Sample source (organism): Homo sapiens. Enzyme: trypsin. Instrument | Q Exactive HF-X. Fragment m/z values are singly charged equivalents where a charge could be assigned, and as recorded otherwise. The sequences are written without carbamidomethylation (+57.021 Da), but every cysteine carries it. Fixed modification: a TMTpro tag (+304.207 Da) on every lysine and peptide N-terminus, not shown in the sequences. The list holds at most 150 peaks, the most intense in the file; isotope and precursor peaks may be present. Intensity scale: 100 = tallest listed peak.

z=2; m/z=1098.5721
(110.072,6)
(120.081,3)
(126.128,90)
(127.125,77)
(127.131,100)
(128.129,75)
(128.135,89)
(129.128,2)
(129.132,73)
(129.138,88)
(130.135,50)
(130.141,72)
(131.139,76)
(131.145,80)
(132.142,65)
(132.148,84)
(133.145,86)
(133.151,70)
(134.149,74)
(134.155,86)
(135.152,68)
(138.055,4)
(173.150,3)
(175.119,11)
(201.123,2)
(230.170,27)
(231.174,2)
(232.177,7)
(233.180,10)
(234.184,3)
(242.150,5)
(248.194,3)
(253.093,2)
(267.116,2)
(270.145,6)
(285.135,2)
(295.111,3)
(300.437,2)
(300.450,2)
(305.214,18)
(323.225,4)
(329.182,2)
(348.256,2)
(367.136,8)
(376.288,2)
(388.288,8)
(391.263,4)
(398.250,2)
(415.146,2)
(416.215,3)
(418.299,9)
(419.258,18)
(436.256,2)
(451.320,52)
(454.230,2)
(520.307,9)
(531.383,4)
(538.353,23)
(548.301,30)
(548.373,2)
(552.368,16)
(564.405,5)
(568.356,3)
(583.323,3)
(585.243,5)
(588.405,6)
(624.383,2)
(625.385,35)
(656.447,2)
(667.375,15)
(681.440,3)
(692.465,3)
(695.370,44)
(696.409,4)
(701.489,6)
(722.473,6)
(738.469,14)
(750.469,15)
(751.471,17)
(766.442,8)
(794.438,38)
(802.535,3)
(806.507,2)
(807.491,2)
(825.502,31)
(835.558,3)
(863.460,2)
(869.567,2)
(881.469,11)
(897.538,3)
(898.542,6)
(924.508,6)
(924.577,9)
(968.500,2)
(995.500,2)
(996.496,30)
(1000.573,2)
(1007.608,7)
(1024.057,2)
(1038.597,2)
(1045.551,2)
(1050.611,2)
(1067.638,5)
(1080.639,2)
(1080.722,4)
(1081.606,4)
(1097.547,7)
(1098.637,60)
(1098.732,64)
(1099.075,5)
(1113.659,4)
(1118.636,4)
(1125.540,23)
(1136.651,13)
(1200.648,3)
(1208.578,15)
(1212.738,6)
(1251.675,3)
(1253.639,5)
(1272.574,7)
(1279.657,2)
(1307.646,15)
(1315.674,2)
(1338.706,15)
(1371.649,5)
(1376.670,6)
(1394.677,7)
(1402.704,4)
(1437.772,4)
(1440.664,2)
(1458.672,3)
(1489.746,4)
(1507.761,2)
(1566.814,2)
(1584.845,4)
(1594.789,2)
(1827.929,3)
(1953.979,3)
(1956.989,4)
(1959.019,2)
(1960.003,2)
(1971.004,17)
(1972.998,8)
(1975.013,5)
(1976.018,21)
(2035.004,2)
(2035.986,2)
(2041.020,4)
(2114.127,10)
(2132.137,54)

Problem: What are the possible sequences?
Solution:
- NEFVSDEM(ox)VSLSSK | 99%

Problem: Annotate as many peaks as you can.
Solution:
  127.13 reporter
  126.13 reporter
  128.14 reporter
  129.14 reporter
  133.15 reporter
  134.16 reporter
  132.15 reporter
  131.15 reporter
  127.13 reporter
  131.14 reporter
  128.13 reporter
  134.15 reporter
  129.13 reporter
  130.14 reporter
  133.15 reporter
  135.15 reporter
  132.14 reporter
  451.32 y_1
  130.14 reporter
  695.37 b_3
  794.44 b_4
  625.39 y_3
  825.50 y_5
  996.50 b_6
  548.30 b_2
  538.35 y_2
  1125.54 b_7
  305.21 cleaved tag
  419.26 b_1
  1338.71 y_10-CH4SO
  1307.65 b_9-CH4SO
  1208.58 b_8-CH4SO
  667.38 a_3
  738.47 y_4
  1136.65 y_8-CH4SO
  881.47 b_5
  520.31 a_2
  924.58 y_6
  766.44 a_4
  1097.55 a_7
  1272.57 b_8
  1394.68 b_10-CH4SO
  1007.61 y_7-CH4SO
  1371.65 b_9
  1437.77 y_11-CH4SO
  1584.85 y_12-CH4SO
  1402.70 y_10
  391.26 a_1
  1251.68 y_9-CH4SO
  120.08 F immonium
  1200.65 y_8
  1458.67 b_10
  1507.76 b_11-CH4SO
  129.13 reporter
  201.12 int(SL)
  863.46 b_5-H2O
  807.49 y_5-H2O
  1315.67 y_9
  1594.79 b_12-CH4SO
  968.50 a_6
  1440.66 b_10-H2O

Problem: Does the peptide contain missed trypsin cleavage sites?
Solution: No site was missed.

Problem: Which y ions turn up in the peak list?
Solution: y1, y2, y3, y4, y5, y6, y8, y9 and y10.